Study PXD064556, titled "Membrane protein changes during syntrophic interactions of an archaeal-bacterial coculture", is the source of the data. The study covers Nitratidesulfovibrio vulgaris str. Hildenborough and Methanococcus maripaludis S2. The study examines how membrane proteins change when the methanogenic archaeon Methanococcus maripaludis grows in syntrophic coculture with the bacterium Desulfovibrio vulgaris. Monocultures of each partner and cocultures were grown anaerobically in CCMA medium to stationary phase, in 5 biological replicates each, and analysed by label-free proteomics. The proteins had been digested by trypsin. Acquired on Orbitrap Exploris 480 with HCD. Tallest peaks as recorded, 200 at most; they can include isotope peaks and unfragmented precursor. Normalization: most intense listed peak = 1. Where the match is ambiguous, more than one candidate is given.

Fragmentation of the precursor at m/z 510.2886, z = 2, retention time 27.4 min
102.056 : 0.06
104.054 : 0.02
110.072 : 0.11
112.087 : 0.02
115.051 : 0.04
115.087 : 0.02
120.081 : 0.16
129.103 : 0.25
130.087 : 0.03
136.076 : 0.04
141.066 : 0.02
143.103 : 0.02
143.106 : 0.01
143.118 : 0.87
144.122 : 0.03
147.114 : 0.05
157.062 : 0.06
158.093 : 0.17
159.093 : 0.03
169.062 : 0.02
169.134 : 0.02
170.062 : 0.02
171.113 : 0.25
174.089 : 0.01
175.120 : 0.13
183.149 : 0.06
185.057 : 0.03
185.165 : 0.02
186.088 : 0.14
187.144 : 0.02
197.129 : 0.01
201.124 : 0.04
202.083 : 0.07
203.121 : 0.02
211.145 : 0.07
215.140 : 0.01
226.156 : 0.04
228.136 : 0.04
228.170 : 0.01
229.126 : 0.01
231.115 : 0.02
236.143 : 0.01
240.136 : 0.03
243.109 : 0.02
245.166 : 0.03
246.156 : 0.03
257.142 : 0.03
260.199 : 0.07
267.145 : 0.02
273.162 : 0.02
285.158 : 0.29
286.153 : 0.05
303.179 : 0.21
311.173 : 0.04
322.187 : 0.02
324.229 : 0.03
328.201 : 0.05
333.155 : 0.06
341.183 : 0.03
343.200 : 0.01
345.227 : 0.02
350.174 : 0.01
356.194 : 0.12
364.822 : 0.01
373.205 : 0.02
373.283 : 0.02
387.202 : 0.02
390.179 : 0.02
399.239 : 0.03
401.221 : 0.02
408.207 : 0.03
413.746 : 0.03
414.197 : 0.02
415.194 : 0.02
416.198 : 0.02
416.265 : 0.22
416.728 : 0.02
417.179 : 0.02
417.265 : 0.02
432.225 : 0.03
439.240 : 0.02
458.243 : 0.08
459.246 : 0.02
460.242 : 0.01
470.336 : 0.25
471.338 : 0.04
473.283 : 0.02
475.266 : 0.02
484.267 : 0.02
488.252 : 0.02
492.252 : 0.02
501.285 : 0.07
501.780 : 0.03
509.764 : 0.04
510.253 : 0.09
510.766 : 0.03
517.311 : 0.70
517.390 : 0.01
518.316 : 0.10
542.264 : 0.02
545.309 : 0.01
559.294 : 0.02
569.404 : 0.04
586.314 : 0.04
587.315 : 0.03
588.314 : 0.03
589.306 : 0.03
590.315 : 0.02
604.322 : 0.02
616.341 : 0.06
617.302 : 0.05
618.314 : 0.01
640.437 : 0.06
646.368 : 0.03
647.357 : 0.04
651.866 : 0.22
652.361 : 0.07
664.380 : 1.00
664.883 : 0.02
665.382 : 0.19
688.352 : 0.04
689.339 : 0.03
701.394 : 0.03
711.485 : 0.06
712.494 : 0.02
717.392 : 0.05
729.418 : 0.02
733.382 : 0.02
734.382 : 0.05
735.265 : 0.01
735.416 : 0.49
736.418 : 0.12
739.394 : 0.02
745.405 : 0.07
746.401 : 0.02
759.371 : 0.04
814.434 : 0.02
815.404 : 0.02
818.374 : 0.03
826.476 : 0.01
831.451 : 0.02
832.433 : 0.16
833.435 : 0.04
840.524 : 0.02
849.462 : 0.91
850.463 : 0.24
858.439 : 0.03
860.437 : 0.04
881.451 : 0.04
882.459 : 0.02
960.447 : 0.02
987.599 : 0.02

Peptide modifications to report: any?
No, nothing to report.

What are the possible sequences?
GINAFTLGAR
Posterior probability: 0.99

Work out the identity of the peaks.
664.380 [y6]; 849.462 [y8]; 143.118 [a2]; 517.311 [y5]; 735.416 [y7]; 285.158 [b3]; 171.113 [b2]; 850.463 [y8 13C]; 416.265 [y4]; 303.179 [y3]; 665.382 [y6 13C]; 158.093 [y1-NH3]; 120.081 [imm F]; 832.433 [y8-NH3]; 186.088 [int(NA)]; 175.120 [y1]; 736.418 [y7 13C]; 356.194 [b4]; 518.316 [y5 13C]; 501.285 [precursor-H2O++]; 333.155 [int(NAF)]; 328.201 [a4]; 286.153 [y3-NH3]; 717.392 [b7]; 228.136 [int(IN)]; 833.435 [y8-NH3 13C]; 647.357 [y6-NH3]; 246.156 [y2]; 399.239 [y4-NH3]; 646.368 [y6-H2O]; 144.122 [a2 13C]; 831.451 [y8-H2O]; 417.265 [y4 13C]; 267.145 [b3-H2O]; 187.144 [int(TL-CO)]; 112.087 [imm R-NH3]; 215.140 [int(TL)]; 197.129 [int(TL-H2O)]; 343.200 [int(TLGA)]

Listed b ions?
b2, b3, b4 and b7.